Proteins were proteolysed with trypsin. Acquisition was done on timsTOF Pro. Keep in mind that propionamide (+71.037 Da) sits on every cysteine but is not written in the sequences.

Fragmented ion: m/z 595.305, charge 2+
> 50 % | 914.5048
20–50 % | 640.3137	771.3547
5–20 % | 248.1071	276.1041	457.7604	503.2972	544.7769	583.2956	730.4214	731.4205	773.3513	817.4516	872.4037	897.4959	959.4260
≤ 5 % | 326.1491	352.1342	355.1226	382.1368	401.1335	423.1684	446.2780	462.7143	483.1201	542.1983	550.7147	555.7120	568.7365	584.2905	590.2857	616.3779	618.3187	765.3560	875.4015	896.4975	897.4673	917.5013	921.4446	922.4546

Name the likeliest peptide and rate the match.
1. TCPSNLGTGLR 99%

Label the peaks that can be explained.
248.1071: a2
276.1041: b2
446.2780: y4
457.7604: y9++
503.2972: y5
544.7769: y10++
616.3779: y6
730.4214: y7
817.4516: y8
896.4975: y9-H2O
897.4673: y9-NH3
914.5048: y9